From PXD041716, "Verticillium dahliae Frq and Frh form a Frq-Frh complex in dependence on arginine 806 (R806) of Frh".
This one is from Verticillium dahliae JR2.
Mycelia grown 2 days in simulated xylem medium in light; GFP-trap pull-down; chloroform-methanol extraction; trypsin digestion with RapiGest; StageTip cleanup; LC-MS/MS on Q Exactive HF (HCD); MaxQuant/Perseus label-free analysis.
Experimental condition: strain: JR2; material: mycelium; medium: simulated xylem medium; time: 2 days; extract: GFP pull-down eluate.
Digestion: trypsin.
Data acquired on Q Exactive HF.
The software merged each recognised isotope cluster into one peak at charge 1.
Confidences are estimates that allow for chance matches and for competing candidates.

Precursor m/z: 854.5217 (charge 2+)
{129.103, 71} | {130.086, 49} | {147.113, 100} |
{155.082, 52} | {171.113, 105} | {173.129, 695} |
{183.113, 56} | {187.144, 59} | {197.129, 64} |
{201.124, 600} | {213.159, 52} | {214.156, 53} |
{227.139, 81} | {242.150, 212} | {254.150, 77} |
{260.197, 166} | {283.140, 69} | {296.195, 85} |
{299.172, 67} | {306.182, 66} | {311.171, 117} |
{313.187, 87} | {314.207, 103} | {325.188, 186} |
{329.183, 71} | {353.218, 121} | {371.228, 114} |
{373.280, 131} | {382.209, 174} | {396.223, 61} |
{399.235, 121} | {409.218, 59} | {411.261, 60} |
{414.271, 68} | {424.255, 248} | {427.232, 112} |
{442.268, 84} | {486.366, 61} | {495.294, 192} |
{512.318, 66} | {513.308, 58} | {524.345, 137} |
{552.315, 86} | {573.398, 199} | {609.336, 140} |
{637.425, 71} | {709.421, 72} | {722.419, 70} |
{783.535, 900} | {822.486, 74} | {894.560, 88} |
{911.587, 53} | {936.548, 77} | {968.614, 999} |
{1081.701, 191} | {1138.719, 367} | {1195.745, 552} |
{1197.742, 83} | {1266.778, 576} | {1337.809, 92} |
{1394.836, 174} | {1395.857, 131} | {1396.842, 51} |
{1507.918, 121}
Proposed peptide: TVLGAAGGIGQPLSLLLK
Estimated confidence: 99%
Mods: none; Molecular formula: C78H138N20O22; Calculated monoisotopic mass: 1707.0295 Da; Error: -0.4 ppm; Share of listed intensity explained: 82%; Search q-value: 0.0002; Source protein: Malate dehydrogenase (BJF96_g5591, A0A2J8CJ05); Residues: 22-39; Taxon: Verticillium dahliae; Termini: one end was not made by the enzyme; Residues whose order the peaks leave open: T1-V2, P12-L13
Fragment ions:
m/z 968.61: y9
m/z 783.54: y7
m/z 173.13: a2
m/z 201.12: b2
m/z 1266.78: y13
m/z 1195.75: y12
m/z 1138.72: y11
m/z 424.26: b5-H2O
m/z 242.15: int. LGA
m/z 573.40: y5
m/z 495.29: b6-H2O
m/z 1081.70: y10
m/z 1394.84: y15
m/z 260.20: y2
m/z 609.34: b8-H2O
m/z 524.35: int. PLSLL
m/z 373.28: y3
m/z 1507.92: y16
m/z 353.22: b4-H2O
m/z 371.23: b4
m/z 171.11: int. LG
m/z 314.21: b3
m/z 147.11: y1
m/z 1337.81: y14
m/z 894.56: y8-NH3
m/z 313.19: int. LGAA
m/z 552.32: b7-H2O
m/z 296.20: b3-H2O
m/z 442.27: b5
m/z 129.10: y1-H2O
m/z 637.43: int. PLSLLL
m/z 722.42: b9-H2O
m/z 283.14: int. GQP
m/z 414.27: a5
m/z 299.17: int. IGQ
m/z 396.22: int. IGQP
m/z 486.37: y4
m/z 411.26: int. PLSL
m/z 513.31: b6
m/z 183.11: b2-H2O
m/z 911.59: y8
m/z 213.16: int. VL
m/z 130.09: y1-NH3